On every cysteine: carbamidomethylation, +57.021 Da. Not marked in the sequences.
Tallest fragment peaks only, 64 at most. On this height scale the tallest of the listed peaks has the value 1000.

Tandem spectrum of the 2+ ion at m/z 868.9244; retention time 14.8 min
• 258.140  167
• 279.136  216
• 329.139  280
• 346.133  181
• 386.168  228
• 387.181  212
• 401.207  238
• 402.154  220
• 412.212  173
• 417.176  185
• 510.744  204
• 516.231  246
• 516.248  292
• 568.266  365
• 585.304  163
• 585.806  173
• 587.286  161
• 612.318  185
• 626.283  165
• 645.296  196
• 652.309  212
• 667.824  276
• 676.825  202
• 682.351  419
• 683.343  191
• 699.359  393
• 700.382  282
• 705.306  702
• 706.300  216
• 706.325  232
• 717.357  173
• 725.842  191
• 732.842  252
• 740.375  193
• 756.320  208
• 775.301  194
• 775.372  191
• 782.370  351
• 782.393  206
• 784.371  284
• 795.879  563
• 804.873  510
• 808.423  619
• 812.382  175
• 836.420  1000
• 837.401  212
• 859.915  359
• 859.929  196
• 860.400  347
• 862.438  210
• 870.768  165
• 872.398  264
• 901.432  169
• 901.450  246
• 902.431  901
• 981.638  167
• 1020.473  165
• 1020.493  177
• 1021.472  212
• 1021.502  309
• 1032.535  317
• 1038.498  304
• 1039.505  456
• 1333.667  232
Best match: LGSQEALHPVHYEEK
ID confidence: 0.99
Modified residues: none
Formula: C77H117N21O25
Theoretical neutral mass: 1735.8529 Da
Bond coverage: 7 of 14
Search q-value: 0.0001
Observed mass: 1735.834 Da
Specificity: one end was not made by the enzyme
Ions assigned:
568.266  y4
901.450  y7
1038.498  y8
740.375  y12^2
812.382  y14^2
258.140  b3
699.359  b7
836.420  b8
1032.535  b10
585.304  b11^2
795.879  b14^2
387.181  y3-H2O
1020.493  y8-H2O
1021.472  y8-NH3
510.744  y8-H2O^2
1333.667  y11-H2O
667.824  y11-NH3^2
775.372  y13-NH3^2
682.351  b7-NH3
808.423  a8
859.929  p-H2O^2
585.806  b11^2 isotope

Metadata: Sample conditions: organism: Macaca fascicularis; material: sperm. Enzyme: trypsin. Measurements were performed with timsTOF Pro as the instrument.